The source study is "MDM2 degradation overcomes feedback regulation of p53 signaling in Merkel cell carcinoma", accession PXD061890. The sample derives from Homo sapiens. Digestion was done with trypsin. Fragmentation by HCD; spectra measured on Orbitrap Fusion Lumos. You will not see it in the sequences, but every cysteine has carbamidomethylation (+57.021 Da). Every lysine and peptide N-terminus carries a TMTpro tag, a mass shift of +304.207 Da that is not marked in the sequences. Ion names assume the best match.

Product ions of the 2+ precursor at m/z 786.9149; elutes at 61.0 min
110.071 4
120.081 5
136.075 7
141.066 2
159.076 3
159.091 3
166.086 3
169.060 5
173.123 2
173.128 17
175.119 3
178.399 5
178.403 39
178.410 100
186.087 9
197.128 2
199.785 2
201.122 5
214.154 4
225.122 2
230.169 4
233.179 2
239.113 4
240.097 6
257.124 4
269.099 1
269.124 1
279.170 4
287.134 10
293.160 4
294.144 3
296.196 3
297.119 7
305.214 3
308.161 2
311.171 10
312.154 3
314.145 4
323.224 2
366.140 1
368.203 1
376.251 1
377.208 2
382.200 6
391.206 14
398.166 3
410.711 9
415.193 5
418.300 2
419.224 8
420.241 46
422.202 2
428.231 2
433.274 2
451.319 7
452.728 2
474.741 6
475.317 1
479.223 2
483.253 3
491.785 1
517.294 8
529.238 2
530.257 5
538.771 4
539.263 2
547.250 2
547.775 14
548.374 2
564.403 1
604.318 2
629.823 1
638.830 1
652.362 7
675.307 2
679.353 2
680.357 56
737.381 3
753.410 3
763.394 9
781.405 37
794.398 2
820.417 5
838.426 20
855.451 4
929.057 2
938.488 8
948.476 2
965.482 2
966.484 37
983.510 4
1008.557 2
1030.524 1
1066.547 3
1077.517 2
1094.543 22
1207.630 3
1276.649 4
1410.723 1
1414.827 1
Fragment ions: 166.09 = y1 | 279.17 = y2 | 420.24 = b1 | 517.29 = b2 | 680.36 = b3 | 781.41 = b4 | 838.43 = b5 | 966.48 = b6 | 1094.54 = b7 | 1207.63 = b8 | 763.39 = b4-H2O | 820.42 = b5-H2O | 948.48 = b6-H2O | 1077.52 = b7-NH3 | 1276.65 = b9-H2O | 652.36 = a3 | 753.41 = a4 | 938.49 = a6 | 1066.55 = a7 | 269.12 = internal TGQ-H2O | 287.13 = internal TGQ | 314.15 = internal GQQ | 415.19 = internal TGQQ | 547.25 = internal PYTGQ | 675.31 = internal PYTGQQ | 120.08 = Imm-F | 136.08 = Imm-Y | 305.21 = cleaved tag
First choice: DPYTGQQISLF - confident, 99%
Modified residues: only the fixed ones; Molecular formula: C66[13C]7H110N14[15N]2O22; Calculated monoisotopic mass: 1571.8156 Da; Share of listed intensity explained: 45%; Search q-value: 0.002; Observed mass: 1571.815 Da; Residues the ladder does not order: none